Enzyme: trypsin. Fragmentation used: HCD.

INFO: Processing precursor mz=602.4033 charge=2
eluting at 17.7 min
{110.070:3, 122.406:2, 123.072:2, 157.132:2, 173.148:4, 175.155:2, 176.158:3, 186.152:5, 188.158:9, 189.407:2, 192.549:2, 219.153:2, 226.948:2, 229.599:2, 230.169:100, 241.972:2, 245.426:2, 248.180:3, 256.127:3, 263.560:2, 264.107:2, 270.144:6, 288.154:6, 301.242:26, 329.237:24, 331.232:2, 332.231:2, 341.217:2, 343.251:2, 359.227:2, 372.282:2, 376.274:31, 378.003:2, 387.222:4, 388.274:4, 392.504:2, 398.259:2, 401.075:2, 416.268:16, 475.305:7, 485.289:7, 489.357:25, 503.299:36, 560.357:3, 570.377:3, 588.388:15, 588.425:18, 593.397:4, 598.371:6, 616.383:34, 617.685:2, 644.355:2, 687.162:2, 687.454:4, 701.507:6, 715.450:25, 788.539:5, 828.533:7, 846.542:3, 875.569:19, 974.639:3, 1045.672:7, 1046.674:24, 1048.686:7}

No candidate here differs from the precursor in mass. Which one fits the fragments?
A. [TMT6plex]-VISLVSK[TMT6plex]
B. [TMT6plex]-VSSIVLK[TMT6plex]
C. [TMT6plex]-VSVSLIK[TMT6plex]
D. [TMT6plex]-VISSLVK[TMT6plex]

Answer: B

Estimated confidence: 99%
Identified fragments:
* 376.274 = y(1)
* 489.357 = y(2)
* 588.425 = y(3)
* 701.507 = y(4)
* 788.539 = y(5)
* 875.569 = y(6)
* 329.237 = b(1)
* 416.268 = b(2)
* 503.299 = b(3)
* 616.383 = b(4)
* 715.450 = b(5)
* 828.533 = b(6)
* 398.259 = b(2)-H2O
* 485.289 = b(3)-H2O
* 598.371 = b(4)-H2O
* 301.242 = a(1)
* 388.274 = a(2)
* 475.305 = a(3)
* 588.388 = a(4)
* 687.454 = a(5)
* 593.397 = precursor-H2O++
* 270.144 = SSI-H2O internal
* 288.154 = SSI internal
* 387.222 = SSIV internal
* 230.169 = whole tag